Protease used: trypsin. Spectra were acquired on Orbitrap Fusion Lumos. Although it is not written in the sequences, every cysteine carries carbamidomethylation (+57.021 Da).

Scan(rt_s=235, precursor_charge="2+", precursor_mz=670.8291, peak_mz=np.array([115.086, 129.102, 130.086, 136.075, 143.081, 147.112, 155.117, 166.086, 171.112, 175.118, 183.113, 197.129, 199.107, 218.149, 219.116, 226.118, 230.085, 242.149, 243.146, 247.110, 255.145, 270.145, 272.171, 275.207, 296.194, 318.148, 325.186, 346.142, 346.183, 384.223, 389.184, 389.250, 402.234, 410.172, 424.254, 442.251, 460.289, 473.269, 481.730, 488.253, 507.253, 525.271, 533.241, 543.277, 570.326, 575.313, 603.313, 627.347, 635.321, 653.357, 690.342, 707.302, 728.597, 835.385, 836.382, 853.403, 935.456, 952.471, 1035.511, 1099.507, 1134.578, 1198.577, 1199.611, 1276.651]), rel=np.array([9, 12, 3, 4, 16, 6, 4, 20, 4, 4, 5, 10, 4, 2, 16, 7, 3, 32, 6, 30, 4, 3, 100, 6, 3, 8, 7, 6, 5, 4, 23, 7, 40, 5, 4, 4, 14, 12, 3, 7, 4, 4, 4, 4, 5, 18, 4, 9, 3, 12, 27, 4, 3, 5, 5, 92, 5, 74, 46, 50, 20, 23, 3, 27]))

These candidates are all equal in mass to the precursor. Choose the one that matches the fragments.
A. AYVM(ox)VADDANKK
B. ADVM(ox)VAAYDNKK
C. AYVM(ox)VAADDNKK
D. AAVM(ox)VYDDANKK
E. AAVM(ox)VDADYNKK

D fits best.

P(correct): 0.99
Fragment annotation: y7 (853.403) | y8 (952.471) | y9 (1099.507) | y9-CH4SO (1035.511) | b3 (242.149) | internal VM(ox) (247.110) | y6 (690.342) | b4 (389.184) | y10 (1198.577) | y10-CH4SO (1134.578) | y5 (575.313) | b2 (143.081) | internal VM(ox)-CO (219.116) | y4 (460.289) | y1-H2O (129.102) | a2 (115.086) | internal AVM(ox) (318.148) | b5 (488.253) | y3 (389.250) | b4-CH4SO (325.186) | y2 (275.207) | internal NK (243.146) | y1 (147.112) | y7-NH3 (836.382) | internal M(ox)VY (410.172) | y7-H2O (835.385) | Imm-Y (136.075) | internal AV (171.112) | b5-CH4SO (424.254) | y1-NH3 (130.086)